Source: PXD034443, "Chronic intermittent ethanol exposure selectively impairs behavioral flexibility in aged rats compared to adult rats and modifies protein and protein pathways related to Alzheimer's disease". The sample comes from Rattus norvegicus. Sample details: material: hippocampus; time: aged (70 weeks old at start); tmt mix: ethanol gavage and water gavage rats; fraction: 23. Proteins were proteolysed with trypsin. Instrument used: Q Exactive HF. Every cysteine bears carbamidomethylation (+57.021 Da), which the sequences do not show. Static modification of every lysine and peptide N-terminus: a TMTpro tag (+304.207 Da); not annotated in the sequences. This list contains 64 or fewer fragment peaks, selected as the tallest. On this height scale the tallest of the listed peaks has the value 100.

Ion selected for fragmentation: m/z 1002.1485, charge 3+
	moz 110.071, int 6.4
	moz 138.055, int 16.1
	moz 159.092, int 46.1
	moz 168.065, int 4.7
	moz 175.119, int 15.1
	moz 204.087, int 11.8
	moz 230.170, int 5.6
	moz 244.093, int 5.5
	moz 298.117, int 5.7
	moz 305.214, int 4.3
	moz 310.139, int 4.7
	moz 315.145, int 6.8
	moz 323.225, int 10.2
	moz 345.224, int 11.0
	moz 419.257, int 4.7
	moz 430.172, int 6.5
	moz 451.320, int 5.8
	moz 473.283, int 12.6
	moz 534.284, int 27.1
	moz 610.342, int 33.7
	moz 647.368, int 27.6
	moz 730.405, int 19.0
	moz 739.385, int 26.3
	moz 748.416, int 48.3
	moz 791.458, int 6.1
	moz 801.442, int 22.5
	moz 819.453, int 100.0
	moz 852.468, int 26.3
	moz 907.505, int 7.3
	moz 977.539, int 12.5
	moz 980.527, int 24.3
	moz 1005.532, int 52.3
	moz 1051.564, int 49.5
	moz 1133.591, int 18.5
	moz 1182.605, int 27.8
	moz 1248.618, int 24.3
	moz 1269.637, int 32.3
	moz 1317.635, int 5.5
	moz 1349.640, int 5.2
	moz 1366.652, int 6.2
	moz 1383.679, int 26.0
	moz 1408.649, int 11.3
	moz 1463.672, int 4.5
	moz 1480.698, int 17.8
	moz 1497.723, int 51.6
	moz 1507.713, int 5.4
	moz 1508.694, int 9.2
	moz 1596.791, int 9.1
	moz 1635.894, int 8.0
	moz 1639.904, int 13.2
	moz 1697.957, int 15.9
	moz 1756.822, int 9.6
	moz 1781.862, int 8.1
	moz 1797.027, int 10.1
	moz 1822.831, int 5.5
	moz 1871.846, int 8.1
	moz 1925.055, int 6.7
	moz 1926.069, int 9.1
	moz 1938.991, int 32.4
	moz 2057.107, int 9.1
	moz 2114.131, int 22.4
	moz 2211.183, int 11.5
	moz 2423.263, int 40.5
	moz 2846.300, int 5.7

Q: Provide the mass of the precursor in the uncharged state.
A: Multiplying (m/z − 1.00728) by 3 gives a neutral mass of 3003.424 Da.

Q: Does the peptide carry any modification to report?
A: No modification to report.

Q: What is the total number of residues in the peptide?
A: Number of residues: 23.

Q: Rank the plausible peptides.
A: NDITAWQDCVNNSMAQLEHQAVR
ID confidence: near certain, 99%

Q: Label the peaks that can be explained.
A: 110.07 [Imm-H], 159.09 [Imm-W], 175.12 [y1], 244.09 [int(QD)], 305.21 [cleaved tag], 315.15 [int(WQ)], 345.22 [y3], 419.26 [b1], 430.17 [int(WQD)], 473.28 [y4], 534.28 [b2], 610.34 [y5], 647.37 [b3], 730.41 [b4-H2O], 739.39 [y6], 748.42 [b4], 791.46 [a5], 801.44 [b5-H2O], 819.45 [b5], 852.47 [y7], 977.54 [a6], 980.53 [y8], 1005.53 [b6], 1051.56 [y9], 1133.59 [b7], 1182.61 [y10], 1248.62 [b8], 1269.64 [y11], 1366.65 [y12-NH3], 1383.68 [y12], 1408.65 [b9], 1480.70 [y13-NH3], 1497.72 [y13], 1507.71 [b10], 1596.79 [y14], 1756.82 [y15], 1822.83 [b13], 1871.85 [y16]

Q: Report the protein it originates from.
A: Pre-mRNA-splicing factor SPF27 (Bcas2, F7F5E6), residues 98 to 120 (shared; other genes: 1).

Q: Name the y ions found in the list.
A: y1, y3, y4, y5, y6, y7, y8, y9, y10, y11, y12, y13, y14, y15 and y16.

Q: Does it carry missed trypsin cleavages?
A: No.

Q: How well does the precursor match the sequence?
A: With a calculated m/z of 1002.1490, the error comes to -0.5 ppm.